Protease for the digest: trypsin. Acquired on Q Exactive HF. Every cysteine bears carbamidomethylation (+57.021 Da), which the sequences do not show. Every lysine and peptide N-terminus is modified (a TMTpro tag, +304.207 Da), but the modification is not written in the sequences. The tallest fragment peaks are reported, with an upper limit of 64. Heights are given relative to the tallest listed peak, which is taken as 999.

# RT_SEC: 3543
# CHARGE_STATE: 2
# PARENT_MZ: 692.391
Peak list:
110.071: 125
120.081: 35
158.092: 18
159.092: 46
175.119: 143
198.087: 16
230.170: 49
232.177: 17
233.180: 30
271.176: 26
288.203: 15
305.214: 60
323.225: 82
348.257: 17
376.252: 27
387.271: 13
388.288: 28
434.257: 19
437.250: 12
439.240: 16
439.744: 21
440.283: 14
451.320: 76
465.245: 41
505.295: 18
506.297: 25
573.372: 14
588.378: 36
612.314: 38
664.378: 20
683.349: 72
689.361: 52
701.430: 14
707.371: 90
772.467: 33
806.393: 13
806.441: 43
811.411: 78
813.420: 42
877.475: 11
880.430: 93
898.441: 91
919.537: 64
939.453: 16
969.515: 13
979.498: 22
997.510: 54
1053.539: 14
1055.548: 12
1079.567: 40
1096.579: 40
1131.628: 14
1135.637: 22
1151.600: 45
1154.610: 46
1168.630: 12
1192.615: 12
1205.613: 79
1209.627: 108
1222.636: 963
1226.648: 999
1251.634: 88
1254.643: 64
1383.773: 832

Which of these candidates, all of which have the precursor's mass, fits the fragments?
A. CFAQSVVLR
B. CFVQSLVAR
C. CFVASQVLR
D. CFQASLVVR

Candidate A. How many b and y ions does each candidate match? 14 for A, 5 for B, 9 for C and 8 for D.

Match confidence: 0.99
Marked peaks:
mz,ion
120.08,imm(F)
158.09,y1-NH3
175.12,y1
271.18,y2-NH3
288.20,y2
305.21,cleaved tag
387.27,y3
437.25,a1
465.25,b1
573.37,y5
612.31,b2
683.35,b3
701.43,y6
772.47,y7
811.41,b4
880.43,b5-H2O
898.44,b5
919.54,y8
969.52,a6
979.50,b6-H2O
997.51,b6
1096.58,b7
1383.77,precursor